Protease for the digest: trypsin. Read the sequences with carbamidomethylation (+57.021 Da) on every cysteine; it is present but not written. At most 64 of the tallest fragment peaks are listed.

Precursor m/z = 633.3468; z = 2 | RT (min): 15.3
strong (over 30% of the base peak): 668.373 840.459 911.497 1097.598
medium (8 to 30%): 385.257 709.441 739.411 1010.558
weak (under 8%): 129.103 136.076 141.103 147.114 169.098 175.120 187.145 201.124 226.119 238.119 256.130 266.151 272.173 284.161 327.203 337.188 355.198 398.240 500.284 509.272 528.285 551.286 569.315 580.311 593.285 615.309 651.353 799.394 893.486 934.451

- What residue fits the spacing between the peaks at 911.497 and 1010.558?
  The step is 99.061; valine (V) has residue mass 99.068 and matches it.

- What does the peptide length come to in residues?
  13 residues.

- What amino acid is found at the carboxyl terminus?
  Arginine, R.

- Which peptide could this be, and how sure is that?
  - APSVATAPADLPR, probability 99%

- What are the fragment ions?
  y(9) = 911.497; y(8) = 840.459; y(11) = 1097.598; y(6) = 668.373; y(7) = 739.411; y(10) = 1010.558; y(3) = 385.257; y(9)-H2O = 893.486; b(4) = 355.198; a(4) = 327.203; b(3)-H2O = 238.119; b(4)-H2O = 337.188; y(1) = 175.120; b(3) = 256.130; internal PSV = 284.161; y(2) = 272.173; internal PSV-H2O = 266.151; a(2) = 141.103; b(6)-H2O = 509.272; b(7)-H2O = 580.311; y(4) = 500.284; b(2) = 169.098; y(6)-NH3 = 651.353

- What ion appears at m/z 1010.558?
  It is y(10) at m/z 1010.558: the last 10 residues (VATAPADLPR), charge 1+.

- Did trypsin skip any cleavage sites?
  None.

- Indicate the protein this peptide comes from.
  AP2 domain transcription factor AP2IX-4 (BN1205_082810, B9QDW5, Toxoplasma gondii), residues 314 to 326.

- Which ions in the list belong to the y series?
  y1, y2, y3, y4, y6, y7, y8, y9, y10 and y11.